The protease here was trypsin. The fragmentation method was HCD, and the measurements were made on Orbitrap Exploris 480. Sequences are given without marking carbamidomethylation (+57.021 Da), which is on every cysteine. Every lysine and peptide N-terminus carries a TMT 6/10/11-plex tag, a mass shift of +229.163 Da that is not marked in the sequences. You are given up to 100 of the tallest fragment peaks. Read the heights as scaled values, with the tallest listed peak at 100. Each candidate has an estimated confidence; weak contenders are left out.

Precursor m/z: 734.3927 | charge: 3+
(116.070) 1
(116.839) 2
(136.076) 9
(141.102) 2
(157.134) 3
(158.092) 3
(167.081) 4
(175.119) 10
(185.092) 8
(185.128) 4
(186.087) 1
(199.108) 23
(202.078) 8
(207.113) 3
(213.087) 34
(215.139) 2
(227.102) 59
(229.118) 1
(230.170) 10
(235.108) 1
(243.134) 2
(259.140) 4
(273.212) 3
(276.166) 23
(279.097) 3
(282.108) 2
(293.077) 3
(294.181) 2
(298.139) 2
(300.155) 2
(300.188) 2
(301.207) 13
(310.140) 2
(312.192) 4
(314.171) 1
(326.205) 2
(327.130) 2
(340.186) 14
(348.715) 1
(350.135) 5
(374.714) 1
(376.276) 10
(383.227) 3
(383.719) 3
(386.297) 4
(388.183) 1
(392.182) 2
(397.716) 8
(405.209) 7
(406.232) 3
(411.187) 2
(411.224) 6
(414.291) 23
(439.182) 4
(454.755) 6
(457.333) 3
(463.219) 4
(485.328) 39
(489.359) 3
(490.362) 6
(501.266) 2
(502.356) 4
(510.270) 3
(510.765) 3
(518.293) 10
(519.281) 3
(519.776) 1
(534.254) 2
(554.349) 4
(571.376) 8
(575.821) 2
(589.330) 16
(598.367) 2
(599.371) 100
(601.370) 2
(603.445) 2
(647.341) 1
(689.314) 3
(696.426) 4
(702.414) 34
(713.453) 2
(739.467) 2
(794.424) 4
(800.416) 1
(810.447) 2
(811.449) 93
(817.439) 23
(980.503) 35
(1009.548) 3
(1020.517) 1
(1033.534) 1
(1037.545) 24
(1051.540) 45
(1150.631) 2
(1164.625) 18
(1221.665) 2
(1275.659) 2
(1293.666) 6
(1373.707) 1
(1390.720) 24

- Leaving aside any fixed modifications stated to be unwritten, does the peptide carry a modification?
  No.

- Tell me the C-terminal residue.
  Arginine [R].

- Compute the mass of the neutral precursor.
  It comes to 2200.156 Da, via (m/z − 1.00728) × 3.

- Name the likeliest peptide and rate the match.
  ALANPDPEIAYDLALETR [firm, 99%]

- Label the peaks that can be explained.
  b4 = 599.371; b6 = 811.449; internal PE = 227.102; y9 = 1051.540; b3 = 485.328; y8 = 980.503; internal PD = 213.087; y6 = 702.414; b8 = 1037.545; y12 = 1390.720; y2 = 276.166; b2 = 414.291; internal PE-CO = 199.108; y7 = 817.439; y10 = 1164.625; y5 = 589.330; internal PEI = 340.186; b1 = 301.207; tag ion = 230.170; y4 = 518.293; y1 = 175.119; immonium Y = 136.076; internal PD-CO = 185.092; a4 = 571.376; y3 = 405.209; y11 = 1293.666; internal PEIA = 411.224; internal AYD = 350.135; y2-NH3 = 259.140; internal LA = 185.128; internal PDPE = 439.182; a2 = 386.297; b6-NH3 = 794.424; internal IAYD = 463.219; b5 = 696.426; a1 = 273.212; a3 = 457.333; a8 = 1009.548; y1-NH3 = 158.092; internal AY-CO = 207.113; internal LA-CO = 157.134; internal PEIAYD = 689.314; internal YD = 279.097; internal DLA = 300.155; y11-H2O = 1275.659; internal YDL = 392.182; b9 = 1150.631; internal EI-CO = 215.139; y4-NH3 = 501.266; internal EI = 243.134; b10 = 1221.665; internal NPD = 327.130; internal PDP = 310.140; y7-NH3 = 800.416; b8-NH3 = 1020.517; internal AN = 186.087; internal EIA = 314.171; internal AY = 235.108; internal DL = 229.118; y11^2 = 647.341; y9-H2O = 1033.534; y3-NH3 = 388.183

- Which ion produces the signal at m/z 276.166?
  m/z 276.166 is y2: the last 2 residues (TR), charge 1+.